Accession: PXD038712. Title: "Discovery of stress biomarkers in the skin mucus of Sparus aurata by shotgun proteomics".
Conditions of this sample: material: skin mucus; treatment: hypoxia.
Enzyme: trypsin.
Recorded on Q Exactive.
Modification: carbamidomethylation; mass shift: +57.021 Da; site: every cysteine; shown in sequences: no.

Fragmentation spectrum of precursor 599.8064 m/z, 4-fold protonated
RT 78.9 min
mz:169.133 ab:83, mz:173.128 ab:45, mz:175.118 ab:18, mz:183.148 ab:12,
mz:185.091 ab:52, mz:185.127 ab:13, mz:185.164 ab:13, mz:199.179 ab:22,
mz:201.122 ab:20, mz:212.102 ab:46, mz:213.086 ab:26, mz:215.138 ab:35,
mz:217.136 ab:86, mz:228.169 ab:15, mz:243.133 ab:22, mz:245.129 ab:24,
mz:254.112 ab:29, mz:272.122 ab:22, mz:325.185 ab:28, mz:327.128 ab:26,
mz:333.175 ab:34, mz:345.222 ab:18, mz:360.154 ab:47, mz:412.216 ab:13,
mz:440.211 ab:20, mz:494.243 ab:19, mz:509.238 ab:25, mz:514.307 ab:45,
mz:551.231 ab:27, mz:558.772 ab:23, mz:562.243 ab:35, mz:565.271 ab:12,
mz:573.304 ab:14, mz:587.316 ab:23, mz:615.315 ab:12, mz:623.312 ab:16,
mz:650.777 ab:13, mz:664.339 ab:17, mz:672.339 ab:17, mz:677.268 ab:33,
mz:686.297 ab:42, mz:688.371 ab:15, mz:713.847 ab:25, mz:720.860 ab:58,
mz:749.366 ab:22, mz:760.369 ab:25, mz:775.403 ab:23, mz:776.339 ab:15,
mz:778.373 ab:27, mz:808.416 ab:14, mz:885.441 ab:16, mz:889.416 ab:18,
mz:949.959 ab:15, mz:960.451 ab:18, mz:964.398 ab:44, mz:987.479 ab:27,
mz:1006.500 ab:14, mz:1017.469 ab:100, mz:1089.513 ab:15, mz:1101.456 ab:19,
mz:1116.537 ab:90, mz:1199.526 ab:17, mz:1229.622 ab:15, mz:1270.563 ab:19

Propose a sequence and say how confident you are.
SPSILETLTHTQTPDSSSPNRK - very high

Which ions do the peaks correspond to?
1116.537 -> b21-H2O(2+) | 185.091 -> b2 | 514.307 -> y4 | 254.112 -> b3-H2O | 987.479 -> y9 | 778.373 -> y14(2+) | 775.403 -> y7 | 272.122 -> b3 | 494.243 -> y9(2+) | 885.441 -> y16(2+) | 949.959 -> y17(2+) | 688.371 -> y6 | 1006.500 -> y18(2+)
Probably co-isolated: IMDPNIVGAEHYDVAR/3 at m/z 600.63, with 175.118 -> y1 | 245.129 -> b2 | 345.222 -> y3 | 360.154 -> b3 | 623.312 -> y5 | 760.369 -> y6 | 889.416 -> y7 | 960.451 -> y8 | 1017.469 -> y9 | 1229.622 -> y11